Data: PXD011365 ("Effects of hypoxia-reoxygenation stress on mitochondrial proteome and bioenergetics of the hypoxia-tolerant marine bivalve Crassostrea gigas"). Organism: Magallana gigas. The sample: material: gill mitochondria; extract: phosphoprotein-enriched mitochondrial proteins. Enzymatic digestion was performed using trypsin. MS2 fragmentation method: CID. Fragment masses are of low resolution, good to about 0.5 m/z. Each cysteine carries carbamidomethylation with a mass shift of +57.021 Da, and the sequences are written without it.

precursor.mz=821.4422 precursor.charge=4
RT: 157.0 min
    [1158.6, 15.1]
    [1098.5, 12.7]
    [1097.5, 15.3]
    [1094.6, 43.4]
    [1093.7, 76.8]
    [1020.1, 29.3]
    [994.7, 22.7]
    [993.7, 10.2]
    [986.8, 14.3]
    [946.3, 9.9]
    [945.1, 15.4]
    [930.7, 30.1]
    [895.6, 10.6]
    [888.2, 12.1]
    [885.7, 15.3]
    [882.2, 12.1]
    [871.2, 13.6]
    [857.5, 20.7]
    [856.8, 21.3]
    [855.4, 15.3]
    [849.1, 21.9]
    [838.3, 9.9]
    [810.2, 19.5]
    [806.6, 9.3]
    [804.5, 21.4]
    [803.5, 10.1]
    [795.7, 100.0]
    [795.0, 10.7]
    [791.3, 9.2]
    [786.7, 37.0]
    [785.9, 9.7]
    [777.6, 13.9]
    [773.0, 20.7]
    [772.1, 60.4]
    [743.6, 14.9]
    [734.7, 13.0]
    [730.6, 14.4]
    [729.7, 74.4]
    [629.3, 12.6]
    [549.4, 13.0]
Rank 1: LIADNLVVDGATLQM[Oxidation]GIGAIPDAVLSQLGHHK
Confidence: fairly confident, 90%
Next best: none
Monoisotopic mass: 3281.7442 Da | Mass error: -1.4 ppm | Backbone bonds with an ion: 8 of 31 | Order not fixed by the main ion series: L1-V8, G10-L13, M15-I17, A19-D22, A23-L25, S26-K32
Marked peaks:
806.6  y7
743.6  y14(2+)
772.1  y15(2+)
930.7  y18(2+)
994.7  y19(2+)
777.6  y23(3+)
838.3  b8
871.2  b17(2+)
1097.5  b22(2+)